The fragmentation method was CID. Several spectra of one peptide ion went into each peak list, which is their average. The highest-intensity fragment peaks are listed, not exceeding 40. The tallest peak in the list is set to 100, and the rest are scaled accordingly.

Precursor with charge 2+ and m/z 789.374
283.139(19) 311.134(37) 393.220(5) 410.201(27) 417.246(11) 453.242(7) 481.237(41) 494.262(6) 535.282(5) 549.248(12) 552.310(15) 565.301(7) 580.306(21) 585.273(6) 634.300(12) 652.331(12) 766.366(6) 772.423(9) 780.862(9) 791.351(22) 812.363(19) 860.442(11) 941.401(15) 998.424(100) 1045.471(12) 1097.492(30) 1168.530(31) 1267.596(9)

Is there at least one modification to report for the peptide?
Yes. Present: carbamidomethylation on C8.

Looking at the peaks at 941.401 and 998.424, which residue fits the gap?
Gap: 57.023 | Match: glycine (G) | Residue mass: 57.021

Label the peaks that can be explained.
[(393.220, "y3 +FAR"), (494.262, "y4 +T"), (565.301, "y5 +A"), (652.331, "y6 +S"), (812.363, "y7 +C(cam)"), (941.401, "y8 +E"), (998.424, "y9 +G"), (1097.492, "y10 +V"), (549.248, "y10^2"), (1168.530, "y11 +A"), (1267.596, "y12 +V"), (634.300, "y12^2"), (311.134, "b2 +YF"), (410.201, "b3 +V"), (481.237, "b4 +A"), (580.306, "b5 +V"), (766.366, "b7 +GE"), (283.139, "a2"), (453.242, "a4"), (552.310, "a5"), (417.246, "int. FVAV")]

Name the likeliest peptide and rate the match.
{"YFVAVGEC(cam)SATFAR": "99%"}

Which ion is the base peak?
You are looking at y9 at m/z 998.424, which corresponds to the last 9 residues (GECSATFAR), charge 1+.

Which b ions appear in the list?
b2, b3, b4, b5 and b7.